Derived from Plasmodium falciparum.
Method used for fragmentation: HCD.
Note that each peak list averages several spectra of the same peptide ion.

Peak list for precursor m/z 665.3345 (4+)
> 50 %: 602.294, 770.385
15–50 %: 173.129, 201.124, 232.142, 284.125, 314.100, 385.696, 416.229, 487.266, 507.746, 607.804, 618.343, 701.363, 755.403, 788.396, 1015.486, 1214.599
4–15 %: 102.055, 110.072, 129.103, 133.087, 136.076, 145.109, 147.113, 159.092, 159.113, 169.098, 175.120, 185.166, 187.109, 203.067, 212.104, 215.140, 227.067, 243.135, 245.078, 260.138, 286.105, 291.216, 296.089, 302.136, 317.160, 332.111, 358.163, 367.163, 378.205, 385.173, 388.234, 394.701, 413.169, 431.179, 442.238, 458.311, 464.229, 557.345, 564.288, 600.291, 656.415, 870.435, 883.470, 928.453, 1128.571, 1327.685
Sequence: [+144.1021]-DGVADVSIEDSVISLSGDHC[+57.0215]IIGR
Match probability: 0.99
PTMs: an iTRAQ 4-plex tag on the N-terminus and carbamidomethylation on C20; Calculated monoisotopic mass: 2657.3088 Da; Order not fixed by the main ion series: I8-V12
Peak assignments: 102.055 is E immonium, 110.072 is H immonium, 145.109 is cleaved tag, 159.113 is internal VS-CO, 169.098 is internal VS-H2O, 173.129 is internal SI-CO, 175.120 is y1, 187.109 is internal VS, 201.124 is internal SI, 203.067 is internal DS, 215.140 is internal IE-CO, 227.067 is internal ED-H2O, 232.142 is y2, 243.135 is internal IE, 245.078 is internal ED, 260.138 is b1, 284.125 is internal DVS-H2O, 302.136 is internal DVS, 314.100 is internal EDS-H2O, 317.160 is b2, 332.111 is internal EDS, 358.163 is internal IED, 378.205 is y6(2+), 388.234 is a3, 416.229 is b3, 431.179 is internal EDSV, 458.311 is y4, 464.229 is y8(2+), 487.266 is b4, 507.746 is y9(2+), 564.288 is y10(2+), 602.294 is b5, 607.804 is y11(2+), 618.343 is y5, 701.363 is b6, 755.403 is y6, 770.385 is b7-H2O, 788.396 is b7, 870.435 is y7, 883.470 is b8-H2O, 1214.599 is y11, 1327.685 is y12